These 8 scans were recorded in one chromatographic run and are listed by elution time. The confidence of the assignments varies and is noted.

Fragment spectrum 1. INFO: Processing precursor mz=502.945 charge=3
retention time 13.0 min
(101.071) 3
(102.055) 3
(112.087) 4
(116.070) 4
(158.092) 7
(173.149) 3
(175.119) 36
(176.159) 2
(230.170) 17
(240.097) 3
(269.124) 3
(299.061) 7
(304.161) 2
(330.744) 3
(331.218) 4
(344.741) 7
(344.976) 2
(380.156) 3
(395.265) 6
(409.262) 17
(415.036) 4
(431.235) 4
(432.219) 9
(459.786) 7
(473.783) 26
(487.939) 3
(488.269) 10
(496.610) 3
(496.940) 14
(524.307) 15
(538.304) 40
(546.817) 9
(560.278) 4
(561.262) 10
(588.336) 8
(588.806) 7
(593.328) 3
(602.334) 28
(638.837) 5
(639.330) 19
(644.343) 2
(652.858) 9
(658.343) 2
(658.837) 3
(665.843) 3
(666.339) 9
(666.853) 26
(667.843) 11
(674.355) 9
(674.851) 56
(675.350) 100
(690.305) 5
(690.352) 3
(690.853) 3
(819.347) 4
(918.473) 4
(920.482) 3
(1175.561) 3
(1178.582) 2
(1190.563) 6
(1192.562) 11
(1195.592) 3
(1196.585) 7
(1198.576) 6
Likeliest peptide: [+229.1629]-TK[+229.1629]EEEQQ[+0.9840]R
Match confidence: secure
Modified residues: a TMT 6/10/11-plex tag on the N-terminus, a TMT 6/10/11-plex tag on K2 and deamidation on Q7
Peak labels: {"101.071": "Q immonium", "102.055": "E immonium", "112.087": "R-NH3 immonium", "158.092": "y1-NH3", "175.119": "y1", "230.170": "cleaved tag", "304.161": "y2", "331.218": "b1", "344.741": "b2 2+", "409.262": "b3 2+", "432.219": "y3", "473.783": "b4 2+", "496.940": "precursor-H2O 3+", "538.304": "b5 2+", "561.262": "y4", "588.806": "y7 2+", "593.328": "b6-H2O 2+", "602.334": "b6 2+", "658.343": "b7-NH3 2+", "666.853": "b7 2+", "690.305": "y5", "819.347": "y6"}

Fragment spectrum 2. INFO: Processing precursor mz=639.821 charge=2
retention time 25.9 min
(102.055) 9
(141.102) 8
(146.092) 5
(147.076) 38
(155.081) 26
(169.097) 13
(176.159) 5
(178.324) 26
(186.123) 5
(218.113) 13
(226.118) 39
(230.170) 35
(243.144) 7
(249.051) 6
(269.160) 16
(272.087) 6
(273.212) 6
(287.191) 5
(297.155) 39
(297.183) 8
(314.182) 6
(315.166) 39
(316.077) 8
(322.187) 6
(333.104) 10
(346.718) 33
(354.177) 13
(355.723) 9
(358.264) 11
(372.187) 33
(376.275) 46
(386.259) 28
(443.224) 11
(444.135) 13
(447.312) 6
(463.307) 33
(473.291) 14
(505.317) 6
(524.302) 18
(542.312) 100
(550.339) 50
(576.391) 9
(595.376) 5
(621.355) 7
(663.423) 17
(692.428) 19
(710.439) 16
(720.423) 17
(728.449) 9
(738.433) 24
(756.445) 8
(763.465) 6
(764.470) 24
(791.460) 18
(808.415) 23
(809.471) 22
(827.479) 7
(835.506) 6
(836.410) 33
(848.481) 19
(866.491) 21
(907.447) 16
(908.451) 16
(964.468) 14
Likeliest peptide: [+229.1629]-GVSS[+79.9663]PVAGPAQ
Match confidence: secure
Modified residues: a TMT 6/10/11-plex tag on the N-terminus and phosphorylation on S4
Protein: Synaptopodin-2 (Synpo2, Q91YE8)
Peak labels: {"147.076": "y1", "218.113": "y2", "226.118": "internal AGP", "230.170": "cleaved tag", "287.191": "b1", "297.155": "y3-H2O", "315.166": "y3", "354.177": "y4-H2O", "358.264": "a2", "372.187": "y4", "386.259": "b2", "443.224": "y5", "473.291": "b3", "542.312": "b4-H3PO4", "738.433": "b6-H3PO4", "808.415": "a6", "809.471": "b7-H3PO4", "836.410": "b6", "866.491": "b8-H3PO4", "907.447": "b7", "908.451": "b7 isotope", "964.468": "b8"}

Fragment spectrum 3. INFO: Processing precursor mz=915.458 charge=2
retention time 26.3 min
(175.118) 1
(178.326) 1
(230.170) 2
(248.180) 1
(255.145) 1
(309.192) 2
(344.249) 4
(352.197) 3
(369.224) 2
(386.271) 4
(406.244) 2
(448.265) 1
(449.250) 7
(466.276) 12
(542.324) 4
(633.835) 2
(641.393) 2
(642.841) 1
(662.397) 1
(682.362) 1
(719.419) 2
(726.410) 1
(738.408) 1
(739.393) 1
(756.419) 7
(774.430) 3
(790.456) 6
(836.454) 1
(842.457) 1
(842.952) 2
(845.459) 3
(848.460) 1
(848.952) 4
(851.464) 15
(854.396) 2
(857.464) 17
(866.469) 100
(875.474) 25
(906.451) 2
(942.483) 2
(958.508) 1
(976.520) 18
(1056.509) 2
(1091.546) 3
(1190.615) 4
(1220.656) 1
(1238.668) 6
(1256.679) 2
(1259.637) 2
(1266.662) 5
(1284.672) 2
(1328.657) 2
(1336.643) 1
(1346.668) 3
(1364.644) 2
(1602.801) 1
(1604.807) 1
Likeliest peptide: [+229.1629]-RSS[+79.9663]VN[+0.9840]GEAGPVPPPR
Match confidence: probable
Modified residues: a TMT 6/10/11-plex tag on the N-terminus, phosphorylation on S3 and deamidation on N5
Protein: EH domain-binding protein 1-like protein 1 (Ehbp1l1, Q99MS7)
Peak labels: {"175.118": "y1", "230.170": "cleaved tag", "255.145": "y2-NH3", "352.197": "y3-NH3", "369.224": "y3", "386.271": "b1", "448.265": "y4-H2O", "449.250": "y4-NH3", "466.276": "y4", "542.324": "b3-H3PO4", "633.835": "b11-H3PO4 2+", "641.393": "b4-H3PO4", "662.397": "y6", "682.362": "b12-H3PO4 2+", "719.419": "y7", "756.419": "b5-H3PO4", "790.456": "y8", "854.396": "b5", "866.469": "precursor-H3PO4 2+", "906.451": "precursor-H2O 2+", "942.483": "b7-H3PO4", "958.508": "y10-H2O", "976.520": "y10", "1091.546": "y11", "1190.615": "y12", "1259.637": "y13-H3PO4", "1266.662": "b11-H3PO4", "1336.643": "a11", "1346.668": "y14-H3PO4", "1364.644": "b11"}

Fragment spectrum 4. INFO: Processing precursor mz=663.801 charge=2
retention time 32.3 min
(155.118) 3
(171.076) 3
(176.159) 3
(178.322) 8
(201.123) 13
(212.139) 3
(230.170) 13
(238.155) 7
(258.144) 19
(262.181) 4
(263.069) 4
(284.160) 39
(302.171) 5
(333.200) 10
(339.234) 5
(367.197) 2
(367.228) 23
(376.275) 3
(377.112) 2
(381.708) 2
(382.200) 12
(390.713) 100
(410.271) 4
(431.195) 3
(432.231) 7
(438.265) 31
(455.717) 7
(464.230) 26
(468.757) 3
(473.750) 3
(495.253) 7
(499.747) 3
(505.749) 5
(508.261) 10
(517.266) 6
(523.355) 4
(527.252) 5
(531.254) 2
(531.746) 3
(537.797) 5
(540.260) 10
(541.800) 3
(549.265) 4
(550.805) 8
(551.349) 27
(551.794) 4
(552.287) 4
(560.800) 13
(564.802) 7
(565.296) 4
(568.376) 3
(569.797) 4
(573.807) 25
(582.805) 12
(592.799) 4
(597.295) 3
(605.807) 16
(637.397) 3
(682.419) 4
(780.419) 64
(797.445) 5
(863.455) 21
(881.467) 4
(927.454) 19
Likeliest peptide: [+229.1629]-HALNDM[+15.9949]T[+79.9663]SI
Match confidence: uncertain
Lower-ranked matches: [+229.1629]-HALNDM[+15.9949]TS[+79.9663]I [uncertain]
Positional isomers that this scan does not fully resolve.
Peak labels, taking the likeliest candidate: {"201.123": "y2-H2O", "230.170": "cleaved tag", "263.069": "internal DM[+15.9949]", "302.171": "y3-H3PO4", "333.200": "b4 2+", "339.234": "a1", "367.228": "b1", "377.112": "internal NDM[+15.9949]", "381.708": "b5-H2O 2+", "382.200": "b5-NH3 2+", "390.713": "b5 2+", "410.271": "a2", "438.265": "b2", "455.717": "b6-NH3 2+", "464.230": "b6 2+", "505.749": "b7-H3PO4 2+", "523.355": "a3", "549.265": "b8-H3PO4 2+", "551.349": "b3", "780.419": "b5", "863.455": "b6-CH4SO", "927.454": "b6"}

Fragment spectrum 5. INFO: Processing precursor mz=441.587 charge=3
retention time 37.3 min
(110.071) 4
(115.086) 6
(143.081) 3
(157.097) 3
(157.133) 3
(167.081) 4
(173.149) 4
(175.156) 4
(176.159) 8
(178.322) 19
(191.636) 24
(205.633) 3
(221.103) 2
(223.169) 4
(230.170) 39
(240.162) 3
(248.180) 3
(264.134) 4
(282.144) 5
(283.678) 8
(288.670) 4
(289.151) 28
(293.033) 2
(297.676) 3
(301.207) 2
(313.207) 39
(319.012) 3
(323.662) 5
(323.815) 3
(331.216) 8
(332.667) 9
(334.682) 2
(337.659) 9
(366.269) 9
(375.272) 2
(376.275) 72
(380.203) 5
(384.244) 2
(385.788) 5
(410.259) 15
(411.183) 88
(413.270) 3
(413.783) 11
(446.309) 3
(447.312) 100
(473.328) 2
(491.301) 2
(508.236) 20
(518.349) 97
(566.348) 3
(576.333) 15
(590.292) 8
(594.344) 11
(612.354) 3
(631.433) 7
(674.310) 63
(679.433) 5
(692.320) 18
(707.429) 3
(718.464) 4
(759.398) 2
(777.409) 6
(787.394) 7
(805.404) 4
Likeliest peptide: [+229.1629]-T[+79.9663]PPSIAAK[+229.1629]
Match confidence: secure
Modified residues: a TMT 6/10/11-plex tag on the N-terminus, phosphorylation on T1 and a TMT 6/10/11-plex tag on K8
Protein: Titin (Ttn, A2ASS6)
Peak labels: {"115.086": "internal AA-CO", "143.081": "internal AA", "230.170": "cleaved tag", "240.162": "y5 3+", "264.134": "internal PPS-H2O", "282.144": "internal PPS", "376.275": "y1", "410.259": "b2-H3PO4", "411.183": "b1", "447.312": "y2", "508.236": "b2", "518.349": "y3", "594.344": "b4-H3PO4", "631.433": "y4", "674.310": "b4-H2O", "692.320": "b4", "707.429": "b5-H3PO4", "718.464": "y5", "777.409": "a5", "787.394": "b5-H2O", "805.404": "b5"}

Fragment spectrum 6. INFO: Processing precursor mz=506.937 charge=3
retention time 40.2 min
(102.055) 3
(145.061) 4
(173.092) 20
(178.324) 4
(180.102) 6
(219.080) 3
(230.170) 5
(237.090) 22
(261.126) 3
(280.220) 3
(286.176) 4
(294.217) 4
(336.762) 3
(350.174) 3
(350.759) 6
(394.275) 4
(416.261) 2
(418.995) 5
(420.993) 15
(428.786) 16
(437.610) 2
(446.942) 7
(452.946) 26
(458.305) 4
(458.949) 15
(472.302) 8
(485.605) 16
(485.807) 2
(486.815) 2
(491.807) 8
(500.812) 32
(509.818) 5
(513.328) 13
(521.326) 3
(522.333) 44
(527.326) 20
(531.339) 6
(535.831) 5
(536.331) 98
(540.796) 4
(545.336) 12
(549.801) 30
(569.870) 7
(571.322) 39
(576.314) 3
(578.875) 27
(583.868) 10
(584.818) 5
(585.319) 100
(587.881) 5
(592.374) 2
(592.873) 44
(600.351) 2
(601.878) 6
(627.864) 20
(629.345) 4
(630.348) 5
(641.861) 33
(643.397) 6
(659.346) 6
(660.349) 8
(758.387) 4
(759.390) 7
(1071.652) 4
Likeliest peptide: [+229.1629]-K[+229.1629]ISS[+79.9663]SGALM[+15.9949]A
Match confidence: probable
Lower-ranked matches: [+229.1629]-K[+229.1629]IS[+79.9663]SSGALM[+15.9949]A [outside chance]
Positional isomers that this scan does not fully resolve.
Modified residues: a TMT 6/10/11-plex tag on the N-terminus, a TMT 6/10/11-plex tag on K1, phosphorylation on S4 and oxidation on M9
Protein: Myosin light chain kinase 2, skeletal/cardiac muscle (Mylk2, Q8VCR8)
Peak labels, taking the likeliest candidate: {"145.061": "internal SG", "173.092": "y2-CH4SO", "219.080": "y2-H2O", "230.170": "cleaved tag", "237.090": "y2", "261.126": "internal LM[+15.9949]", "286.176": "y3-CH4SO", "294.217": "b1 2+", "350.174": "y3", "350.759": "b2 2+", "394.275": "b3 2+", "428.786": "b4-H3PO4 2+", "472.302": "b5-H3PO4 2+", "485.605": "precursor-CH4SO 3+", "500.812": "b6-H3PO4 2+", "536.331": "b7-H3PO4 2+", "540.796": "b6-H2O 2+", "549.801": "b6 2+", "576.314": "b7-H2O 2+", "585.319": "b7 2+", "592.873": "b8-H3PO4 2+", "641.861": "b8 2+", "1071.652": "b7-H3PO4"}

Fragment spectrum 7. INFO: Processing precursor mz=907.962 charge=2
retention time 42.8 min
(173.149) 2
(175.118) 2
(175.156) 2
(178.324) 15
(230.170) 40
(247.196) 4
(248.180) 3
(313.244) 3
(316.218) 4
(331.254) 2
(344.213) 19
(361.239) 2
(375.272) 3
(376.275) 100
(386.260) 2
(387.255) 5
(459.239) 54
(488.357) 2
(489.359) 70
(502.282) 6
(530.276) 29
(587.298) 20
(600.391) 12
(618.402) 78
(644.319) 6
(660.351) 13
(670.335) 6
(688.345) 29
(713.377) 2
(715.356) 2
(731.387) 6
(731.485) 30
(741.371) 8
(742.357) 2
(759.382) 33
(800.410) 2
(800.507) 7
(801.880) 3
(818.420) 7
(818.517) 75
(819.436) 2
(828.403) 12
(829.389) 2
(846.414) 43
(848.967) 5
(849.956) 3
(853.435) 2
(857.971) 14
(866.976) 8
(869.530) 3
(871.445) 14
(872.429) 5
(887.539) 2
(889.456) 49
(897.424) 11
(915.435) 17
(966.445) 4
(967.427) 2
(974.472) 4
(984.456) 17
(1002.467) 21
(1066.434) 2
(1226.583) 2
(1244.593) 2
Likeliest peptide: [+229.1629]-NDAGTASC[+45.9877]SIELK[+229.1629] isolated at M+2
Match confidence: secure
Modified residues: a TMT 6/10/11-plex tag on the N-terminus, methylthio (MMTS) blocking on C8 and a TMT 6/10/11-plex tag on K13
Protein: Titin (Ttn, A2ASS6)
Peak labels: {"230.170": "cleaved tag", "316.218": "a1", "344.213": "b1", "376.275": "y1", "459.239": "b2", "489.359": "y2", "502.282": "a3", "530.276": "b3", "587.298": "b4", "600.391": "y3-H2O", "618.402": "y3", "660.351": "a5", "670.335": "b5-H2O", "688.345": "b5", "731.387": "a6", "731.485": "y4", "741.371": "b6-H2O", "742.357": "b6-NH3", "759.382": "b6", "800.507": "y5-H2O", "818.420": "a7", "818.517": "y5", "828.403": "b7-H2O", "829.389": "b7-NH3", "846.414": "b7"}

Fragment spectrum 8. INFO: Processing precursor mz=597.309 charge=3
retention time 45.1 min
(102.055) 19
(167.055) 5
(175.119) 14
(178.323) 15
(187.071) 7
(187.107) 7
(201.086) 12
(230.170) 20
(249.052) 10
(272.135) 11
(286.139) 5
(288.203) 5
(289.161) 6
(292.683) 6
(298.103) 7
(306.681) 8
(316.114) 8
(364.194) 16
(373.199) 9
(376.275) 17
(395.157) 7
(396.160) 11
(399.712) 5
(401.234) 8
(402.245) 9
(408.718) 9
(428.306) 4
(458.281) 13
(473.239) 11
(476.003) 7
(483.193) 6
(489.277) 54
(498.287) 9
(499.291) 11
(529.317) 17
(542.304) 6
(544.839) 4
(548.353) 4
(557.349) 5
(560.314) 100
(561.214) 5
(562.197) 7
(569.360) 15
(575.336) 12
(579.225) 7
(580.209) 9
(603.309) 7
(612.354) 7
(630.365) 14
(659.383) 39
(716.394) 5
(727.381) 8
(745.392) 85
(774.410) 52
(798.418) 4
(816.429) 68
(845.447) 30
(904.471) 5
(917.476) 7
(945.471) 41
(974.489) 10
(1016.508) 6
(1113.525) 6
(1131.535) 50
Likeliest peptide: [+229.1629]-K[+100.0160]ATDAEADVASLNR
Match confidence: probable
Modified residues: a TMT 6/10/11-plex tag on the N-terminus and succinylation on K1
Peak labels: {"102.055": "E immonium", "175.119": "y1", "187.071": "internal DA", "201.086": "internal AE", "230.170": "cleaved tag", "272.135": "y2-NH3", "286.139": "internal ADV", "289.161": "y2", "298.103": "internal DAE-H2O", "306.681": "b3-H2O 2+", "316.114": "internal DAE", "364.194": "b4-H2O 2+", "373.199": "b4 2+", "399.712": "b5-H2O 2+", "402.245": "y3", "408.718": "b5 2+", "458.281": "b1", "473.239": "b6 2+", "489.277": "y4", "529.317": "b2", "542.304": "y5-H2O", "560.314": "y5", "612.354": "b3-H2O", "630.365": "b3", "659.383": "y6", "727.381": "b4-H2O", "745.392": "b4", "774.410": "y7", "798.418": "b5-H2O", "816.429": "b5", "845.447": "y8", "917.476": "a6", "945.471": "b6", "974.489": "y9", "1016.508": "b7", "1113.525": "b8-H2O", "1131.535": "b8"}

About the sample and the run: Derived from Mus musculus. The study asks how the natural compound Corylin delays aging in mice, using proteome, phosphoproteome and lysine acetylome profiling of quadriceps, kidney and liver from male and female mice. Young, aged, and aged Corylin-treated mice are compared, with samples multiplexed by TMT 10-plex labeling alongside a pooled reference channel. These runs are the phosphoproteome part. Tissue proteins extracted, trypsin digested, TMT 10-plex labeled and pooled; acetyl-lysine immunoaffinity enrichment, then TiO2 phosphopeptide enrichment of flow-through; 2D nanoLC-MS/MS on Dionex UltiMate 3000 with Orbitrap Fusion Lumos, MS2 quantification. Sample details: strain: C57BL/6J; material: quadriceps muscle; extract: TiO2 phosphopeptide enrichment (acetyl-lysine flow-through); sex: female; mixed groups: young, aged, aged + Corylin, pooled reference. The proteins were cleaved with trypsin. Spectra from Orbitrap Fusion Lumos.